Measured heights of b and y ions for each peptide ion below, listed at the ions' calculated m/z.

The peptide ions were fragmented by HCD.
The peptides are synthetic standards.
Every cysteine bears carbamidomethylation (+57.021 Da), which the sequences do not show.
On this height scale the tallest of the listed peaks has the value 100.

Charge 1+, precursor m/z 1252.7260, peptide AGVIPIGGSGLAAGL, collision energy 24
260.160 1 y3
331.198 1 y4
341.218 1 b4
438.271 2 b5
444.282 1 y5
501.303 1 y6
551.355 3 b6
588.335 1 y7
608.377 2 b7
645.357 4 y8
665.398 3 b8
702.378 16 y9
752.430 7 b9
809.452 5 b10
815.462 1 y10
912.515 100 y11
922.536 20 b11
993.573 26 b12
1025.599 8 y12
1064.610 35 b13
1121.631 11 b14
1124.667 1 y13
1181.689 1 y14

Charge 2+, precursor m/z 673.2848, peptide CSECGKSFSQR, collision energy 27
175.119 10 y1
248.070 24 b2
377.113 29 b3
390.210 26 y3
485.232 35 y8^2
537.143 17 b4
537.278 20 y4
549.753 40 y9^2
593.269 46 y10^2
594.165 6 b5
624.310 100 y5
722.260 8 b6
752.405 23 y6
809.292 11 b7
809.426 62 y7
956.360 10 b8
969.457 62 y8
1098.500 27 y9
1171.451 9 b10

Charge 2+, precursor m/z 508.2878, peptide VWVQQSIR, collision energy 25
175.119 4 y1
286.155 64 b2
288.203 2 y2
316.180 1 y5^2
365.714 4 y6^2
375.235 6 y3
385.223 7 b3
458.754 18 y7^2
503.294 13 y4
513.282 1 b4
631.352 43 y5
641.341 1 b5
728.373 1 b6
730.421 100 y6
841.457 1 b7
916.500 8 y7

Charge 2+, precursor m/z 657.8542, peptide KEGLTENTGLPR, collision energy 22
258.145 1 b2
272.172 1 y2
428.250 1 b4
529.285 1 y10^2
529.298 1 b5
593.807 1 y11^2
657.368 14 y6
658.341 100 b6
786.410 1 y7
887.458 1 y8
1043.537 1 b10
1057.564 1 y10
1140.589 1 b11
1186.606 1 y11

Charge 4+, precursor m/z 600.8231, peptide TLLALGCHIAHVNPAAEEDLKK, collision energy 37
147.113 26 y1
215.139 100 b2
275.208 29 y2
328.223 18 b3
388.292 26 y3
399.260 6 b4
500.769 29 y9^2
503.319 12 y4
557.791 6 y10^2
594.321 31 b11^2
607.325 7 y11^2
630.316 2 y17^3
632.361 14 y5
668.011 5 y18^3
675.854 4 y12^2
691.690 7 y19^3
700.877 4 b13^2
711.373 2 y13^2
729.384 4 y20^3
729.396 4 b7
761.404 25 y6
767.915 5 y14^2
832.441 55 y7
836.444 30 y15^2
903.478 22 y8
916.460 4 y16^2
944.970 16 y17^2
1000.531 69 y9
1001.512 39 y18^2
1037.031 4 y19^2
1114.574 23 y10
1187.635 8 b11
1213.642 9 y11
1350.701 6 y12
1421.738 7 y13
1534.822 3 y14

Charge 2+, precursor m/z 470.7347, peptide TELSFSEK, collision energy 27
147.113 2 y1
231.098 52 b2
276.155 3 y2
299.148 1 y5^2
344.182 3 b3
355.690 1 y6^2
363.187 9 y3
420.211 1 y7^2
510.256 8 y4
597.288 35 y5
710.372 100 y6
839.415 12 y7

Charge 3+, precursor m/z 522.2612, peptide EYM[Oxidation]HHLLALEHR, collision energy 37
156.593 2 y2^2
175.119 43 y1
277.656 5 y4^2
293.113 2 b2
312.178 68 y2
313.174 11 y5^2
357.637 3 b5^2
369.716 5 y6^2
414.179 5 b6^2
441.220 33 y3
470.721 3 b7^2
494.788 7 y8^2
506.239 2 b8^2
554.305 46 y4
563.317 8 y9^2
577.208 3 b4
625.342 100 y5
636.835 3 y10^2
714.266 14 b5
718.367 2 y11^2
738.426 51 y6
827.350 3 b6
851.510 23 y7
940.435 2 b7
988.569 10 y8

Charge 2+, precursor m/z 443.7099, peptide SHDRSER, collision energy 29
175.119 92 y1
225.098 68 b2
274.151 100 y4^2
304.162 4 y2
331.664 18 y5^2
340.125 21 b3
356.654 4 b6^2
391.194 19 y3
400.194 19 y6^2
496.226 12 b4
547.295 14 y4
712.301 52 b6

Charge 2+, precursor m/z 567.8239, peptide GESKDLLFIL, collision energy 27
132.102 9 y1
187.071 2 b2
245.186 22 y2
274.103 1 b3
372.200 1 b7^2
392.254 2 y3
402.198 1 b4
445.735 8 b8^2
502.277 2 b9^2
505.338 1 y4
517.225 1 b5
539.313 1 y9^2
630.309 4 b6
743.393 28 b7
861.544 1 y7
890.462 100 b8
948.576 3 y8
1003.546 15 b9

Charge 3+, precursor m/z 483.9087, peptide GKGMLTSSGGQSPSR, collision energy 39
175.119 81 y1
180.106 17 y3^2
186.124 38 b2
262.151 22 y2
359.204 79 y3
374.186 17 b4
446.236 100 y4
487.270 13 b5
574.294 25 y5
631.316 30 y6
675.349 8 b7
688.337 53 y7
775.369 31 y8
862.401 13 y9

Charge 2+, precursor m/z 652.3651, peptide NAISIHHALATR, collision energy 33
175.119 34 y1
186.087 80 b2
299.171 35 b3
334.696 11 y6^2
347.204 15 y3
386.203 26 b4
403.225 53 y7^2
459.767 9 y8^2
460.288 18 y4
503.283 36 y9^2
531.325 49 y5
559.825 44 y10^2
595.344 5 y11^2
636.346 17 b6
668.384 100 y6
773.405 6 b7
805.443 100 y7
844.442 10 b8
918.527 24 y8
957.526 9 b9
1005.559 98 y9
1118.643 20 y10

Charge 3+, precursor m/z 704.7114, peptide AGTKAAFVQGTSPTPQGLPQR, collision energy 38
129.066 9 b2
175.119 53 y1
398.227 40 y7^2
400.230 59 y3
429.246 13 b5
500.283 15 b6
570.336 44 y5
647.351 34 b7
698.394 21 y6
746.420 30 b8
795.447 100 y7
896.495 11 y8
993.548 77 y9
1080.580 12 y10

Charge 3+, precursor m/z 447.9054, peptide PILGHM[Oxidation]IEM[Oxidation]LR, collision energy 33
175.119 46 y1
211.144 86 b2
259.658 100 b5^2
282.644 1 y4^2
288.203 19 y2
324.228 8 b3
333.176 49 b6^2
339.186 6 y5^2
381.250 10 b4
389.718 3 b7^2
412.704 4 y6^2
435.238 22 y3
454.239 5 b8^2
481.233 67 y7^2
509.744 50 y8^2
518.309 30 b5
527.757 1 b9^2
564.281 46 y4
566.286 44 y9^2
622.828 16 y10^2
665.344 2 b6
677.365 45 y5
778.428 1 b7
824.400 22 y6
907.471 1 b8
961.459 1 y7
1018.481 5 y8
1131.565 1 y9